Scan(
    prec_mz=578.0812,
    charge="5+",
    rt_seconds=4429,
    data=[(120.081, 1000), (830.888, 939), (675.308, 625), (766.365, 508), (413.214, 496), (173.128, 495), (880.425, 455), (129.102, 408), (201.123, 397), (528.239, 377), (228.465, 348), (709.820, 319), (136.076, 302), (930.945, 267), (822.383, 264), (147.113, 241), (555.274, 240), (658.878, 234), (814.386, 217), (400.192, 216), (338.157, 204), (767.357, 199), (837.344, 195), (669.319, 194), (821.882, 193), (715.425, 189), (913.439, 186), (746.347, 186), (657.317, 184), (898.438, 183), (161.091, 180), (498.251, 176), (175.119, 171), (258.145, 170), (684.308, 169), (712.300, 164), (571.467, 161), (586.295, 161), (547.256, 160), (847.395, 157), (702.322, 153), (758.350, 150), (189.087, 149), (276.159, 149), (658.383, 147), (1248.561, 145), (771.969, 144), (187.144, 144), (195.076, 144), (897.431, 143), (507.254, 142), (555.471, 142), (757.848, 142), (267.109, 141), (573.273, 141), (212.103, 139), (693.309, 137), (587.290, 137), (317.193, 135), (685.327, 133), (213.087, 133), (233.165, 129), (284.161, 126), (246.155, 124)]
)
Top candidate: NPEGRFPDLTVELNRWDTAFDHEK - almost certain
Mods: none | Molecular formula: C128H188N36O41 | Matched intensity: 62% | Bonds covered: 13 of 23 | Observed mass: 2885.370 Da | Residues the ladder does not order: N1-P2, E3-L9, N14-D17
Fragment annotation: imm. F = 120.08 | y(1)-H2O = 129.10 | y(1) = 147.11 | internal TV-CO = 173.13 | b(2)-NH3 = 195.08 | internal TV = 201.12 | b(2) = 212.10 | internal PD = 213.09 | y(2)-H2O = 258.15 | internal HE = 267.11 | y(2) = 276.16 | y(5) 2+ = 338.16 | y(3) = 413.21 | y(4) = 528.24 | b(10)-H2O 2+ = 555.27 | y(14) 3+ = 587.29 | b(12)-H2O 2+ = 669.32 | y(5) = 675.31 | b(6)-NH3 = 684.31 | y(11) 2+ = 709.82 | y(6) = 746.35 | y(12)-NH3 2+ = 757.85 | y(12)-NH3 2+ 13C = 758.35 | y(12) 2+ = 766.37 | y(13)-H2O 2+ = 821.88 | y(13)-NH3 2+ = 822.38 | y(13) 2+ = 830.89 | y(7) = 847.40 | y(14) 2+ = 880.43 | y(15) 2+ = 930.95

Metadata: Organism: Homo sapiens. Peptides were produced with trypsin as the protease. Acquired on Orbitrap Exploris 480 with HCD.